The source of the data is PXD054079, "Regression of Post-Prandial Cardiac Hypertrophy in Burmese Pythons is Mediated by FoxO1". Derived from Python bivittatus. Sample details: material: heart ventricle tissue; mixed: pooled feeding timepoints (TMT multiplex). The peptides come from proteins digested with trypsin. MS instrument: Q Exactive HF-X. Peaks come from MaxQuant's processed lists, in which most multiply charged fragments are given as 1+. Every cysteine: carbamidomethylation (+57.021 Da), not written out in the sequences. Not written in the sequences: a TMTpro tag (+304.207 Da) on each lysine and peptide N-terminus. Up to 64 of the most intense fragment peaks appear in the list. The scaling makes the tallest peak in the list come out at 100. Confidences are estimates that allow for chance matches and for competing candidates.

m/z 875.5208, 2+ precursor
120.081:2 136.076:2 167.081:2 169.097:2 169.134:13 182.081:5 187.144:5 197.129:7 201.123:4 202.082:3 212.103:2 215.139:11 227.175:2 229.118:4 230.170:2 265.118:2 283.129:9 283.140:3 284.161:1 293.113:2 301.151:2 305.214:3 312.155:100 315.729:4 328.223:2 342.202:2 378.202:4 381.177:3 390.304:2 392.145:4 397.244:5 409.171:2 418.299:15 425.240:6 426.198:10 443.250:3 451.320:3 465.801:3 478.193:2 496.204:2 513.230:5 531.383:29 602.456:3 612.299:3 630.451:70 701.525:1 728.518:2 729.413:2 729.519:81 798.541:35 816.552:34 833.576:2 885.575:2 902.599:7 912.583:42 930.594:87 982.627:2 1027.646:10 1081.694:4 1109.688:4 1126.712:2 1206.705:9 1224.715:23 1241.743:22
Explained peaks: 312.155 (internal PVD), 930.594 (b6+), 729.519 (b4+), 630.451 (b3+), 912.583 (b6-H2O+), 798.541 (b5-H2O+), 816.552 (b5+), 531.383 (b2+), 1224.715 (b9-NH3+), 1241.743 (b9+), 418.299 (b1+), 169.134 (internal PV-CO), 215.139 (internal LT), 1027.646 (b7+), 426.198 (internal NPVD), 283.129 (y2+), 197.129 (internal PV), 902.599 (a6+), 425.240 (internal PVDI), 187.144 (internal LT-CO), 182.081 (y1+), 229.118 (internal DI), 1109.688 (b8-NH3+), 378.202 (y3-H2O+), 201.123 (internal DI-CO), 202.082 (internal SN), 443.250 (internal DILT), 602.456 (a3+), 305.214 (cleaved tag), 283.140 (internal VSN-H2O), 390.304 (a1+), 301.151 (internal VSN), 1126.712 (b8+), 136.076 (immonium Y), 227.175 (internal IL), 342.202 (internal DIL), 328.223 (internal ILT), 212.103 (internal NP), 265.118 (y2-H2O+), 701.525 (a4+)
Best match: LLVVSNPVDILTY [50%]; ILVVSNPVDILTY [50%]
The sequence fits with Ile and with Leu.
Precursor neutral mass: 1749.027 Da